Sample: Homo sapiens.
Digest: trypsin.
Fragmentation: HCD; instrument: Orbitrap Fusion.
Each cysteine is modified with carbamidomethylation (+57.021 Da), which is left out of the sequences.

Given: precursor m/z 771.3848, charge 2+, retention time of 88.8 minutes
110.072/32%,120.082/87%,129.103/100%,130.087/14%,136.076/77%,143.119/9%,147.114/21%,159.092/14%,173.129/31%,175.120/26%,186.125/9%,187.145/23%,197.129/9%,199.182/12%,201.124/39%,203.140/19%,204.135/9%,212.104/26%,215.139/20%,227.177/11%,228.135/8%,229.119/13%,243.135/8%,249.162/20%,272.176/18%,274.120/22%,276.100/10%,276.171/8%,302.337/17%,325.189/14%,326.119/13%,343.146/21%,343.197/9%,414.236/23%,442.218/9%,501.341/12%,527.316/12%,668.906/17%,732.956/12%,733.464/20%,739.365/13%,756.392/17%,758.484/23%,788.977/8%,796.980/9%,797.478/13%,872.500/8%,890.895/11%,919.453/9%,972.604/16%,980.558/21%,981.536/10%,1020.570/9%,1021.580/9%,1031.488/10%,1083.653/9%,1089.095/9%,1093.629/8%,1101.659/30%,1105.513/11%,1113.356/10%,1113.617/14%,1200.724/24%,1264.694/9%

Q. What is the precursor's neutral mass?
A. 1540.755 Da, calculated as (m/z − 1.00728) × 2.

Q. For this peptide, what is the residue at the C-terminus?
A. A, alanine.

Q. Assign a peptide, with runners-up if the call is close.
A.
#1 LTQALDNYEGFSLA | 0.99

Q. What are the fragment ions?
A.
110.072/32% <?>,120.082/87% <immonium F>,129.103/100% <?>,130.087/14% <?>,136.076/77% <immonium Y>,143.119/9% <?>,147.114/21% <?>,159.092/14% <?>,173.129/31% <?>,175.120/26% <?>,186.125/9% <?>,187.145/23% <a2>,197.129/9% <b2-H2O>,199.182/12% <?>,201.124/39% <?>,203.140/19% <y2>,204.135/9% <?>,212.104/26% <?>,215.139/20% <b2>,227.177/11% <?>,228.135/8% <?>,229.119/13% <?>,243.135/8% <?>,249.162/20% <?>,272.176/18% <?>,274.120/22% <?>,276.100/10% <?>,276.171/8% <?>,302.337/17% <?>,325.189/14% <b3-H2O>,326.119/13% <?>,343.146/21% <?>,343.197/9% <b3>,414.236/23% <b4>,442.218/9% <?>,501.341/12% <?>,527.316/12% <b5>,668.906/17% <?>,732.956/12% <?>,733.464/20% <?>,739.365/13% <b7-NH3>,756.392/17% <b7>,758.484/23% <?>,788.977/8% <?>,796.980/9% <?>,797.478/13% <?>,872.500/8% <?>,890.895/11% <?>,919.453/9% <b8>,972.604/16% <?>,980.558/21% <?>,981.536/10% <?>,1020.570/9% <?>,1021.580/9% <?>,1031.488/10% <?>,1083.653/9% <?>,1089.095/9% <?>,1093.629/8% <?>,1101.659/30% <?>,1105.513/11% <b10>,1113.356/10% <?>,1113.617/14% <?>,1200.724/24% <?>,1264.694/9% <?>
Further peaks fit a co-eluting peptide: NPMVETLGTVLQLK (2+, m/z 771.94): y1 147.114, b2 212.104, b3 343.146, y4 501.341, y9 972.604, y10 1101.659, y11 1200.724